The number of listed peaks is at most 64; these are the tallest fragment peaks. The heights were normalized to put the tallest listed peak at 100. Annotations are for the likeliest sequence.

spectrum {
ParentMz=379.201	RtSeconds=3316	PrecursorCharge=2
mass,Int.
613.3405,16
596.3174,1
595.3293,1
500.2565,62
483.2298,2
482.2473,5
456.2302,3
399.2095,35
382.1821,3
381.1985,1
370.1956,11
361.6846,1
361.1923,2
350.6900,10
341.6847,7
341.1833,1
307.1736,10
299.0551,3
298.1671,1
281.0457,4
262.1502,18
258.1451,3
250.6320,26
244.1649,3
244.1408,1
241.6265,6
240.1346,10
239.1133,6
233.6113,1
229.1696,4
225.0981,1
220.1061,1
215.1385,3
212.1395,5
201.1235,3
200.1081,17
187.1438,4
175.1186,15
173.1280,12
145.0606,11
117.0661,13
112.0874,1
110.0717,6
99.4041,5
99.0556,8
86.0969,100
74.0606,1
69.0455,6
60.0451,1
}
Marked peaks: y(1) +R = 175.1186, y(2) +S = 262.1502, y(3) +H = 399.2095, y(4) +T = 500.2565, y(4)++ = 250.6320, y(5) +L = 613.3405, y(5)++ = 307.1736, y(6)++ +S = 350.6900, b(2) +GS = 145.0606, b(3) +L = 258.1451, y(2)-H2O = 244.1408, y(3)-H2O = 381.1985, y(3)-NH3 = 382.1821, y(4)-H2O = 482.2473, y(4)-NH3 = 483.2298, y(4)-H2O++ = 241.6265, y(5)-H2O = 595.3293, y(5)-NH3 = 596.3174, y(5)-H2O++ = 298.1671, y(6)-H2O++ = 341.6847, b(3)-H2O = 240.1346, b(4)-H2O = 341.1833, a(2) = 117.0661, p-H2O++ = 370.1956, SL-CO internal = 173.1280, LT-CO internal = 187.1438, SL internal = 201.1235, LT internal = 215.1385, HS internal = 225.0981, TH internal = 239.1133, imm(S) = 60.0451, imm(T) = 74.0606, imm(L/I) = 86.0969, imm(H) = 110.0717, imm(R-NH3) = 112.0874
Sequences that fit:
* GSLTHSR (very high)
Modifications: none | Monoisotopic mass: 756.3879 Da | Explained intensity: 87% | Bonds covered: 6 of 6 | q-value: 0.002 | Measured neutral mass: 756.387 Da | Stretches of unproven order: none

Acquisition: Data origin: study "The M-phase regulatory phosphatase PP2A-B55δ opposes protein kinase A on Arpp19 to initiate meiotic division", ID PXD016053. In terms of species, the sample is from Xenopus laevis. The proteins underwent trypsin digestion. The instrument used was Q Exactive Plus.